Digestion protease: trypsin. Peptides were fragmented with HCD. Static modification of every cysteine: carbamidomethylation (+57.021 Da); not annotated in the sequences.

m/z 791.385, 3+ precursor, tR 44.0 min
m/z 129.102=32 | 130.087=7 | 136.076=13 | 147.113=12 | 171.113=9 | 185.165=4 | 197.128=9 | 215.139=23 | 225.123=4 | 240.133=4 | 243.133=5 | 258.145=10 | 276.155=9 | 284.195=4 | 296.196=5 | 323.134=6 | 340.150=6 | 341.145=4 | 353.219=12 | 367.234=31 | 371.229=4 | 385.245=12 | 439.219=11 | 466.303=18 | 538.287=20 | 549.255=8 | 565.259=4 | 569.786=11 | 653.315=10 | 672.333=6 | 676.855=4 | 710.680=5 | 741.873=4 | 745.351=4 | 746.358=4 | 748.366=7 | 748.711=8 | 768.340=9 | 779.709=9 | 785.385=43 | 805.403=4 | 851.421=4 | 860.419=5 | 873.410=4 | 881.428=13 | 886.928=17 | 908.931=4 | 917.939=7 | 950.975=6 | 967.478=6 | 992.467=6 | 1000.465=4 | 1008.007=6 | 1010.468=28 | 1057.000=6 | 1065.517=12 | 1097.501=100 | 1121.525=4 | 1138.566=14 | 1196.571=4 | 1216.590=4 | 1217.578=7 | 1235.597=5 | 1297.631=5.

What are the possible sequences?
ELDNKYQETLKEIDDVYEK
ID confidence: good, 90%
Runners-up: n/a

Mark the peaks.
{"y(1)-H2O": 129.102, "y(1)-NH3": 130.087, "imm(Y)": 136.076, "y(1)": 147.113, "a(2)": 215.139, "b(2)-H2O": 225.123, "b(2)": 243.133, "y(2)-H2O": 258.145, "y(2)": 276.155, "b(3)-H2O": 340.150, "int LKE-H2O": 353.219, "int LKE": 371.229, "y(3)": 439.219, "y(4)": 538.287, "y(9) 2+": 569.786, "y(5)": 653.315, "y(16) 3+": 672.333, "y(11) 2+": 676.855, "y(17) 3+": 710.680, "b(6)-H2O": 745.351, "b(12) 2+": 746.358, "y(6)": 768.340, "precursor-H2O 3+": 785.385, "y(13) 2+": 805.403, "b(14)-H2O 2+": 851.421, "b(14) 2+": 860.419, "b(7)-H2O": 873.410, "y(7)": 881.428, "y(14) 2+": 886.928, "b(15)-H2O 2+": 908.931, "b(15) 2+": 917.939, "y(15) 2+": 950.975, "b(16) 2+": 967.478, "y(8)-H2O": 992.467, "y(16) 2+": 1008.007, "y(8)": 1010.468, "y(17)-NH3 2+": 1057.000, "y(17) 2+": 1065.517, "b(9)": 1121.525, "y(9)": 1138.566, "b(10)-H2O": 1216.590, "b(10)-NH3": 1217.578}